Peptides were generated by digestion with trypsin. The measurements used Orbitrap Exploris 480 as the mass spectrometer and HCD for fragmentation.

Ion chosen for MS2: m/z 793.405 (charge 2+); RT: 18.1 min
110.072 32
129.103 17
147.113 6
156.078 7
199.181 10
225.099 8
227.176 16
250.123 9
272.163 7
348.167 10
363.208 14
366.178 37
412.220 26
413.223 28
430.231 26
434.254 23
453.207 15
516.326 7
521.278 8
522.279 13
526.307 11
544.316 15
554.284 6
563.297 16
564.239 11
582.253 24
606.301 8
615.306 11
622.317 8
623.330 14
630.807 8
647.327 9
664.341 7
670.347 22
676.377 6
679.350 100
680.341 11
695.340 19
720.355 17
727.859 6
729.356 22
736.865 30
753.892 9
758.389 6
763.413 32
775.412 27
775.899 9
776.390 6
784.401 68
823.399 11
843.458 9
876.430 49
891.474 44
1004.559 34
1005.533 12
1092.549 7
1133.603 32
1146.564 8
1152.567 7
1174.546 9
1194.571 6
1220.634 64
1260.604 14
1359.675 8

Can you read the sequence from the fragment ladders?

With m/z 793.405 and charge 2+, the precursor has a neutral mass of 1584.795 Da.

Start at 19.018 (water plus a proton) and follow the y series from the C-terminus:
y1 147.113: +128.095 = K
y3 434.254: +287.141 = perhaps M + R, or T + W (order unknown)
y4 563.297: +129.043 = E
y5 676.377: +113.080 = L/I
y6 763.413: +87.036 = S
y7 891.474: +128.061 = Q
y8 1004.559: +113.085 = L/I
y9 1133.603: +129.044 = E
y10 1220.634: +87.031 = S
Remaining mass between the last y ion and MH+: 365.17 = a gap of unknown composition

b series, read from the N-terminus, beginning at a proton (1.007):
b 366.178: +365.171 = a gap of unknown composition
b 453.207: +87.029 = S
b 582.253: +129.046 = E
b 695.340: +113.087 = L/I
b 823.399: +128.059 = Q
b 1152.567: +329.168 = a gap of unknown composition
From the last b ion to the whole peptide (MH+, less water): 415.23 = a gap of unknown composition

Putting the steps together: (365.171 Da)SELQSLE(287.141 Da)K. This is not a full sequence. L = Leu or Ile.

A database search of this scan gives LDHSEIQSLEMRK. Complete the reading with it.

365.171: LDH, 365.170 by calculation
287.141: MR, 287.142 by calculation
Total: 1584.793 Da calculated, 1584.795 Da from the precursor.

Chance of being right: 0.99
Explained peaks:
110.072 immonium H
129.103 y1-H2O
147.113 y1
225.099 int HS
348.167 b6²⁺
366.178 b3
434.254 y3
453.207 b4
563.297 y4
564.239 b5-H2O
582.253 b5
670.347 y11-H2O²⁺
676.377 y5
679.350 y11²⁺
695.340 b6
720.355 b12²⁺
727.859 y12-H2O²⁺
736.865 y12²⁺
763.413 y6
784.401 parent-H2O²⁺
823.399 b7
891.474 y7
1004.559 y8
1133.603 y9
1152.567 b10
1220.634 y10